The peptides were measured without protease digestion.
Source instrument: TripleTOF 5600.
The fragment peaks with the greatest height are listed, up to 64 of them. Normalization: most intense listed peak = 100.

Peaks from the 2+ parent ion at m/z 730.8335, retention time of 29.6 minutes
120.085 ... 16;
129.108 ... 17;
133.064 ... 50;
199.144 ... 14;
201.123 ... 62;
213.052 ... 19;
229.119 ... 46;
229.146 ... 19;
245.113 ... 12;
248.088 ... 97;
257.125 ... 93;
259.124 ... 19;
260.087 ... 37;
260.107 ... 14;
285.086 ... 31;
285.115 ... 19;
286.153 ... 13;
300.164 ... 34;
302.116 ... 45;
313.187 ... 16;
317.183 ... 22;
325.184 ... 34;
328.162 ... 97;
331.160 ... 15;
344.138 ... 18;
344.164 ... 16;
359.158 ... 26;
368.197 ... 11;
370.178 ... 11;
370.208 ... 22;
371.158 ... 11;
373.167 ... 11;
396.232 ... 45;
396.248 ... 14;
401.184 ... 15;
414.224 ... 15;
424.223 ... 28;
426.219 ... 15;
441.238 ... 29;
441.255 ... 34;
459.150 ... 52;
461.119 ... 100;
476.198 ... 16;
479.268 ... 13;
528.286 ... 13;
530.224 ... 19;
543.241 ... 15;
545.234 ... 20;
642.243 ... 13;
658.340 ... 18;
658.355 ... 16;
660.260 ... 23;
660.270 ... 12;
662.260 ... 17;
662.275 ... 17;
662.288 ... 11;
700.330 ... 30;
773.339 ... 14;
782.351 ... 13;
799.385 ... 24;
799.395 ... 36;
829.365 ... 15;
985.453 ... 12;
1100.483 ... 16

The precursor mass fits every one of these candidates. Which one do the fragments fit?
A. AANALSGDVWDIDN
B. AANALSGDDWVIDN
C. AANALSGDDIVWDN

AANALSGDVWDIDN, option A. Count the b and y ions that match: 10 for A, 7 for B and 6 for C.

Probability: 99%
Marked peaks:
| m/z | ion |
|---|---|
| 248.088 | y(2) |
| 257.125 | b(3) |
| 260.087 | internal-SGD |
| 328.162 | b(4) |
| 359.158 | internal-SGDV |
| 370.208 | internal-ANAL |
| 401.184 | internal-DVW |
| 424.223 | b(5)-NH3 |
| 441.238 | b(5) |
| 476.198 | y(4) |
| 528.286 | b(6) |
| 530.224 | internal-WDID |
| 662.275 | y(5) |
| 700.330 | b(8) |
| 799.395 | b(9) |
| 1100.483 | b(11) |